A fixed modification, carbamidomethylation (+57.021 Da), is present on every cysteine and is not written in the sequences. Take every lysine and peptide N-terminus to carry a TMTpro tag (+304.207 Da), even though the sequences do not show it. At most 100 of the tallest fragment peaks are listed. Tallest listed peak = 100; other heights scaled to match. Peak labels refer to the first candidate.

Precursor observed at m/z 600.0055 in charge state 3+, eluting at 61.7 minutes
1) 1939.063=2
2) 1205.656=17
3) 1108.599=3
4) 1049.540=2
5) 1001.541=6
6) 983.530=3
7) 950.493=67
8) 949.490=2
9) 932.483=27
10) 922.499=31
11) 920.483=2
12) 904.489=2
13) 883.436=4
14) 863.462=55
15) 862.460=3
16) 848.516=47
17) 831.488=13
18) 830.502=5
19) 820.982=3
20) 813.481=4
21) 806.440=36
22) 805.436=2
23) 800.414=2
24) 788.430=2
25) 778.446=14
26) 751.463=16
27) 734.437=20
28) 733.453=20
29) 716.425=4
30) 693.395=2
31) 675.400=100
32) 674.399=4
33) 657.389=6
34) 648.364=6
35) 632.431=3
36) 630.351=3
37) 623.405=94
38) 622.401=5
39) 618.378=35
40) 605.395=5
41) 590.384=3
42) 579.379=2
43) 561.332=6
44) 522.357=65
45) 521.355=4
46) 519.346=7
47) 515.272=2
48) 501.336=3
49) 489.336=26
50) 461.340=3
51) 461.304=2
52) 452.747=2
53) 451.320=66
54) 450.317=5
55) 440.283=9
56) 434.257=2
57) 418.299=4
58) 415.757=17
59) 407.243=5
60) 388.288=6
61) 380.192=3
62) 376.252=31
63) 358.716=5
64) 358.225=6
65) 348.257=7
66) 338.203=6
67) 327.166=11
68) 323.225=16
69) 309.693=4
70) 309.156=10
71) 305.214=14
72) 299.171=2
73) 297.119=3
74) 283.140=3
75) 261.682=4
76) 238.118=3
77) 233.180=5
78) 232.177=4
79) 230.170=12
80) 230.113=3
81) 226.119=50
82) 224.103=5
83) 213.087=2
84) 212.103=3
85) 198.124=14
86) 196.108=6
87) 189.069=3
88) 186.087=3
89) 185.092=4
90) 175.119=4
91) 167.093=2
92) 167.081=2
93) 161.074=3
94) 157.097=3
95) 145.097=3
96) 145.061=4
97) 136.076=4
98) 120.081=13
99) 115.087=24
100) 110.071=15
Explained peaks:
| m/z | ion |
|---|---|
| 145.061 | GS internal |
| 157.097 | SP-CO internal |
| 161.074 | GM-CO internal |
| 167.081 | SP-H2O internal |
| 185.092 | SP internal |
| 189.069 | GM internal |
| 198.124 | PQ-CO internal |
| 212.103 | QT-H2O internal |
| 226.119 | PQ internal |
| 230.113 | QT internal |
| 261.682 | y2++ |
| 305.214 | intact tag |
| 309.156 | PQT-H2O internal |
| 327.166 | PQT internal |
| 348.257 | a1 |
| 376.252 | b1 |
| 415.757 | y5-H2O++ |
| 451.320 | y1 |
| 461.340 | a2 |
| 489.336 | b2 |
| 522.357 | y2 |
| 590.384 | a3 |
| 605.395 | y3-H2O |
| 618.378 | b3 |
| 623.405 | y3 |
| 657.389 | b4-H2O |
| 675.400 | b4 |
| 733.453 | y4-H2O |
| 734.437 | y4-NH3 |
| 751.463 | y4 |
| 778.446 | a5 |
| 788.430 | b5-H2O |
| 806.440 | b5 |
| 830.502 | y5-H2O |
| 831.488 | y5-NH3 |
| 848.516 | y5 |
| 863.462 | b6 |
| 922.499 | a7 |
| 932.483 | b7-H2O |
| 950.493 | b7 |
First choice: ALEGMGSPQTAK, confident
Modifications: only the fixed ones
Chemical formula: C65[13C]14H134N16[15N]4O24S
Precursor mass error: -0.3 ppm
Share of listed intensity explained: 76%
Backbone bonds with an ion: 11 of 11
Protein match: Clustered mitochondria protein homolog (Cluh, A0A0U1RRV5)
Organism: Rattus norvegicus
Neutral mass: 1796.995 Da
Stretches of unproven order: none

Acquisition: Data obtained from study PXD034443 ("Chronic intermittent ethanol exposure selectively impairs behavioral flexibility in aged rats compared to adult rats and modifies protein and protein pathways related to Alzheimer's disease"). Sampled organism(s): Rattus norvegicus. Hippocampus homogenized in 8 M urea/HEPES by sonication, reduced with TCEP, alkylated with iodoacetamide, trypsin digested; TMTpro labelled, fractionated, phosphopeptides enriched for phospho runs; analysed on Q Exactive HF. The peptides result from digestion with trypsin. Acquisition instrument: Q Exactive HF.